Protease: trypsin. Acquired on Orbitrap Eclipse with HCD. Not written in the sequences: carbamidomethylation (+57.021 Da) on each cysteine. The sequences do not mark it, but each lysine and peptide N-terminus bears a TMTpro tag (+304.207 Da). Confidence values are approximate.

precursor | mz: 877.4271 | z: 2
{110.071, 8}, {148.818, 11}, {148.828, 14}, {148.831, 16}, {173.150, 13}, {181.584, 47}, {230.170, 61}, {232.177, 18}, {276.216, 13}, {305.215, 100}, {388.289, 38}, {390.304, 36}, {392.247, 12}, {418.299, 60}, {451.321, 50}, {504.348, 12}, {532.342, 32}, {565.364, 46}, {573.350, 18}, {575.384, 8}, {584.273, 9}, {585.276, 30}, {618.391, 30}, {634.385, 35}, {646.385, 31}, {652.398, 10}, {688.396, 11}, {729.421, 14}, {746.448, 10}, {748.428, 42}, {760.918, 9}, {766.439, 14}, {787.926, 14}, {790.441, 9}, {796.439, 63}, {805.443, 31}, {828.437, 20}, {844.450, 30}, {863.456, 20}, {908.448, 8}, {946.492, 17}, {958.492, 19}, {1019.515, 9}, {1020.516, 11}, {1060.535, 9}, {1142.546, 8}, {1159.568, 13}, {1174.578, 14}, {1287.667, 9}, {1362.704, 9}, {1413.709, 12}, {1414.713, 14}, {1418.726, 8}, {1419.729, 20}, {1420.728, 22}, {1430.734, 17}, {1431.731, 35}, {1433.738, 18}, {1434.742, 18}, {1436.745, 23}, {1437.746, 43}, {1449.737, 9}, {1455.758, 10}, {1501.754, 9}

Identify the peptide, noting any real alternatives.
1) LNNM[Oxidation]DNS[Phospho]NK | firm, 99%

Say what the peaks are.
305.215 intact tag, 390.304 a(1), 418.299 b(1), 451.321 y(1), 504.348 a(2), 532.342 b(2), 565.364 y(2), 618.391 a(3), 634.385 y(3)-H3PO4, 646.385 b(3), 729.421 b(4)-CH4SO, 748.428 y(4)-H3PO4, 828.437 parent-H3PO4²⁺, 844.450 b(5)-CH4SO, 863.456 y(5)-H3PO4, 908.448 b(5), 958.492 b(6)-CH4SO